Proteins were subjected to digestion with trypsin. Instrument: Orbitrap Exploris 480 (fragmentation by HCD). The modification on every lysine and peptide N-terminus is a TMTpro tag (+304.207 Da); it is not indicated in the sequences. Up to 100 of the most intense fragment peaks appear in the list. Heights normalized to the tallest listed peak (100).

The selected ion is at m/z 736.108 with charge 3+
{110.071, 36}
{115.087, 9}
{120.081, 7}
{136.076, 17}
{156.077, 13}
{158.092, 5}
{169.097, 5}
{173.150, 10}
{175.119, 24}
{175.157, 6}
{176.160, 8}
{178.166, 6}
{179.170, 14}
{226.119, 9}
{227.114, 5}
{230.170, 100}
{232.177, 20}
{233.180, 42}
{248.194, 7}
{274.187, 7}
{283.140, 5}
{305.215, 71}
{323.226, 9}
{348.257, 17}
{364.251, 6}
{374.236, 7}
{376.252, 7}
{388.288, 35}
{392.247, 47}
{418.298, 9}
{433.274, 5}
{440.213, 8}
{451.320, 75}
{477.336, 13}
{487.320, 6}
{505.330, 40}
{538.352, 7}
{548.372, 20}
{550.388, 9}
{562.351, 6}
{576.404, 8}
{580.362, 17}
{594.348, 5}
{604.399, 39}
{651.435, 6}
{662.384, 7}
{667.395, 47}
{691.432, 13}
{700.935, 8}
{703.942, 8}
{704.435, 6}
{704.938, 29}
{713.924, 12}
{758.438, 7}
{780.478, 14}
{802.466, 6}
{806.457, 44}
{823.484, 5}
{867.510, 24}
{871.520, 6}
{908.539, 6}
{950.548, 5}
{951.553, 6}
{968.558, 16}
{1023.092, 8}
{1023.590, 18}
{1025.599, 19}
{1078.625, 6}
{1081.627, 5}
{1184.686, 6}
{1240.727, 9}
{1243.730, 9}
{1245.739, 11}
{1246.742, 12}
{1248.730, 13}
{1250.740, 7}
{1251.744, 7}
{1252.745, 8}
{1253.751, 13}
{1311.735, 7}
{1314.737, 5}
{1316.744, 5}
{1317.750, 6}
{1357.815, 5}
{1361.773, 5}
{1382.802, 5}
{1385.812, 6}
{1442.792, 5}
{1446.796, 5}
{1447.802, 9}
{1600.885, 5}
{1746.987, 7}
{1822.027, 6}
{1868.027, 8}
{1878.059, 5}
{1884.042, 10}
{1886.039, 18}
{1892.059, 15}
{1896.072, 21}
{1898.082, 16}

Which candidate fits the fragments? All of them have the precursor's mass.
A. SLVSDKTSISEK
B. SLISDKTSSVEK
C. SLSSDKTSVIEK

A (SLVSDKTSISEK). How many b and y ions does each candidate match? 13 for A, 4 for B and 4 for C.

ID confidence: 99%
Peak labels: whole tag (305.215), a1+ (364.251), b1+ (392.247), y1+ (451.320), a2+ (477.336), b2-H2O+ (487.320), b2+ (505.330), y2-H2O+ (562.351), a3+ (576.404), y2+ (580.362), b3+ (604.399), y3+ (667.395), b4+ (691.432), y7++ (700.935), b8++ (713.924), y4+ (780.478), b5+ (806.457), y5+ (867.510), y6-H2O+ (950.548), y6+ (968.558)